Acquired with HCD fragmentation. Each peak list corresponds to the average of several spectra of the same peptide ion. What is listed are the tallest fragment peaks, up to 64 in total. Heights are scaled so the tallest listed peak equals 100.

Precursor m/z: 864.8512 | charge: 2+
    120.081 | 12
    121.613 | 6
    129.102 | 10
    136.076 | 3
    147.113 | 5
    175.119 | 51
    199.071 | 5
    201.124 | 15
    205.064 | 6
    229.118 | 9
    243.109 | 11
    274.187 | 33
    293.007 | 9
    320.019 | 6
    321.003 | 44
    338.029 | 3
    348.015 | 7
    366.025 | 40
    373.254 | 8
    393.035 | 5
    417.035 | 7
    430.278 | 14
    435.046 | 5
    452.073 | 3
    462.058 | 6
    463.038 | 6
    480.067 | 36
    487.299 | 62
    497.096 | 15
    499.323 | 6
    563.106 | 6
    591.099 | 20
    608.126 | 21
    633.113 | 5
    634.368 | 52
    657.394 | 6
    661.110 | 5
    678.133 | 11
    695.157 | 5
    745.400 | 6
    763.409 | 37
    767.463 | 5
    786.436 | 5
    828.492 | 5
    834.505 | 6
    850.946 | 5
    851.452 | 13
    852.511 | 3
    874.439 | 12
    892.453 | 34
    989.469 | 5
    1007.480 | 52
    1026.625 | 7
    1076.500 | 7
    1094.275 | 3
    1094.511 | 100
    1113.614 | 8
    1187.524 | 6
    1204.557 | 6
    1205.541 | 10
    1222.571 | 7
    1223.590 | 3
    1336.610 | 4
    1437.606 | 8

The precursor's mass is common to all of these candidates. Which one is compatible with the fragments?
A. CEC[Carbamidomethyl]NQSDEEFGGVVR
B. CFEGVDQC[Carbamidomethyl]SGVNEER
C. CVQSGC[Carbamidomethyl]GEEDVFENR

Choice A, CEC[Carbamidomethyl]NQSDEEFGGVVR. Matched b and y ion counts: 12 for A, 1 for B and 2 for C.

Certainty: secure, 99%
Peak identities: F immonium 120.081, y1 175.119, a2 205.064, int(NQ) 243.109, y2 274.187, y3 373.254, y4 430.278, y5 487.299, y6 634.368, y7-H2O 745.400, y7 763.409, y8-H2O 874.439, y8 892.453, y9-H2O 989.469, y9 1007.480, y10-H2O 1076.500, y10 1094.511, y11-H2O 1204.557, y11-NH3 1205.541, y11 1222.571, y11 13C 1223.590, y12 1336.610